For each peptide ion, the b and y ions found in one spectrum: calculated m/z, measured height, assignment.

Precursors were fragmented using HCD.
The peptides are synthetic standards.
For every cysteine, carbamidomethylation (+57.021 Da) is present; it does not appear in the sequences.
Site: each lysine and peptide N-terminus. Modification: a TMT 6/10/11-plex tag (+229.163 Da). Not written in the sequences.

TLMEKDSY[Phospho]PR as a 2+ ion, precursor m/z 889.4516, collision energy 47
175.119   59 (y1), 272.172   62 (y2), 331.218   87 (b1), 444.302   59 (b2), 515.201   12 (y3),
531.325   5 (b5++), 575.342   31 (b3), 588.839   20 (b6++), 602.233   100 (y4), 632.355   8 (b7++),
704.385   27 (b4), 717.260   6 (y5)

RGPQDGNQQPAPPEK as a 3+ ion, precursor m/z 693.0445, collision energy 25
301.689   2 (y3++), 350.216   57 (y4++), 376.276   3 (y1), 386.271   1 (b1), 392.219   48 (b5++),
434.260   11 (y6++), 477.751   1 (b7++), 498.290   1 (y7++), 505.318   1 (y2), 541.781   7 (b8++),
602.371   10 (y3), 605.810   74 (b9++), 654.336   11 (b10++), 689.855   100 (b11++), 699.424   67 (y4),
738.381   4 (b12++), 770.461   4 (y5), 783.431   4 (b5), 851.429   3 (b14++), 867.514   32 (y6),
954.495   1 (b7), 1082.554   3 (b8), 1210.613   11 (b9), 1294.695   13 (y10), 1378.703   11 (b11)

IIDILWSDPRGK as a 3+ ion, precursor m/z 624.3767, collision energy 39
343.254   2 (b1), 343.729   100 (y4++), 433.297   2 (y2), 456.338   1 (b2), 571.365   5 (b3),
684.449   2 (b4), 797.533   2 (b5), 1185.672   2 (b8)

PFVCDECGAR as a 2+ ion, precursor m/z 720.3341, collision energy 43
175.119   100 (y1), 246.156   8 (y2), 303.178   15 (y3), 327.223   3 (b1), 463.208   45 (y4),
474.291   63 (b2), 573.360   39 (b3), 592.251   86 (y5), 707.278   8 (y6), 733.390   12 (b4),
848.417   41 (b5), 867.308   11 (y7), 966.377   8 (y8), 977.460   9 (b6), 1113.445   6 (y9),
1137.491   3 (b7)

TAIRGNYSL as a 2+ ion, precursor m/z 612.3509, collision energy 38
132.102   34 (y1), 219.134   88 (y2), 331.218   45 (b1), 336.224   62 (b4++), 364.734   12 (b5++),
382.197   9 (y3), 402.255   71 (b2), 421.756   44 (b6++), 503.288   40 (b7++), 515.339   96 (b3),
546.804   100 (b8++), 671.440   6 (b4), 709.363   11 (y6), 728.462   6 (b5), 822.447   11 (y7),
842.505   6 (b6), 893.484   34 (y8), 1005.568   4 (b7)

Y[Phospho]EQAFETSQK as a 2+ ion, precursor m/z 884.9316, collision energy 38
376.276   100 (y1), 473.200   68 (b1), 504.334   45 (y2), 591.366   62 (y3), 602.242   65 (b2),
692.414   80 (y4), 730.301   82 (b3), 801.338   66 (b4), 821.457   47 (y5), 948.407   40 (b5),
968.525   46 (y6), 1039.562   40 (y7), 1077.449   42 (b6), 1167.621   17 (y8), 1178.497   6 (b7),
1265.529   6 (b8), 1296.663   22 (y9), 1393.587   9 (b9)

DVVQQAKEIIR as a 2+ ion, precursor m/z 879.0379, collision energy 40
175.119   43 (y1), 288.203   6 (y2), 345.197   100 (b1), 401.287   14 (y3), 444.266   47 (b2),
479.816   2 (y6++), 530.330   7 (y4), 543.334   30 (b3), 543.845   2 (y7++), 607.875   3 (y8++),
614.377   8 (b7++), 657.409   4 (y9++), 671.393   19 (b4), 678.898   23 (b8++), 706.943   16 (y10++),
735.440   13 (b9++), 791.982   8 (b10++), 799.451   14 (b5), 958.625   9 (y6), 1086.683   7 (y7),
1214.742   12 (y8), 1227.746   3 (b7), 1313.810   14 (y9), 1356.789   5 (b8), 1412.879   15 (y10),
1469.873   2 (b9)

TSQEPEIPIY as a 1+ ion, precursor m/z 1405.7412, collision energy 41
295.165   4 (y2), 331.218   49 (b1), 392.218   5 (y3), 418.250   61 (b2), 546.308   92 (b3),
675.351   100 (b4), 772.404   37 (b5), 901.446   50 (b6), 1014.531   2 (b7)

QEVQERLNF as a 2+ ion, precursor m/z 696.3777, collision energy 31
166.086   8 (y1), 280.129   18 (y2), 358.229   45 (b1), 487.271   64 (b2), 500.275   67 (b6++),
549.314   51 (y4), 556.817   14 (b7++), 586.340   57 (b3), 613.838   100 (b8++), 678.357   31 (y5),
714.398   77 (b4), 806.416   24 (y6), 843.441   62 (b5), 905.484   61 (y7), 1034.526   70 (y8)

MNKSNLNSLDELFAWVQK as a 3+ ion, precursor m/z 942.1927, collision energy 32
159.089   6 (imm. W), 361.211   7 (b1), 376.276   43 (y1), 504.334   67 (y2), 517.297   12 (b5++),
573.839   7 (b6++), 603.403   61 (y3), 630.860   22 (b7++), 674.376   24 (b8++), 730.918   24 (b9++),
788.432   70 (b10++), 789.482   77 (y4), 839.954   7 (y12++), 852.953   100 (b11++), 860.519   58 (y5),
909.495   99 (b12++), 983.029   55 (b13++), 1007.588   36 (y6), 1018.548   59 (b14++), 1120.672   11 (y7)